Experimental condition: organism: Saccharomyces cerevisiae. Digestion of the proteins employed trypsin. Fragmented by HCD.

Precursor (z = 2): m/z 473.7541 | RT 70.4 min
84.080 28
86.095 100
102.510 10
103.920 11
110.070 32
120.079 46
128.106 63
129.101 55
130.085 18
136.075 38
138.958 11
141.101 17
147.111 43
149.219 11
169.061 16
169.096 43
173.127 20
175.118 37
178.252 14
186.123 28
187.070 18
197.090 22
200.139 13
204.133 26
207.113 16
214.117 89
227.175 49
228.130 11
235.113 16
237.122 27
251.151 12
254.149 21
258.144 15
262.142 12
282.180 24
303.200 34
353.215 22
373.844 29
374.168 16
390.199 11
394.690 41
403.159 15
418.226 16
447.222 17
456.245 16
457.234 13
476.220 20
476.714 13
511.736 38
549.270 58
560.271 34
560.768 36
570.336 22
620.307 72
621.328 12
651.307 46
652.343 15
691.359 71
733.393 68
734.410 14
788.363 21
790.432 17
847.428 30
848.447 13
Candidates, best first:
#1 VNLAMN(deam)VGK - firm, 99%
Mods: deamidation on N6
Molecular formula: C40H71N11O13S
Calculated mass: 945.4954 Da
Precursor mass error: -1.8 ppm
Backbone bonds with an ion: 8 of 8
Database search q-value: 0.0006
Explained peaks:
| m/z | ion |
|---|---|
| 84.080 | imm K-NH3 |
| 86.095 | imm L/I |
| 129.101 | y1-H2O |
| 130.085 | y1-NH3 |
| 147.111 | y1 |
| 186.123 | a2 |
| 197.090 | b2-NH3 |
| 204.133 | y2 |
| 214.117 | b2 |
| 303.200 | y3 |
| 403.159 | internal-MN(deam)VG |
| 418.226 | y4 |
| 549.270 | y5 |
| 620.307 | y6 |
| 733.393 | y7 |
| 847.428 | y8 |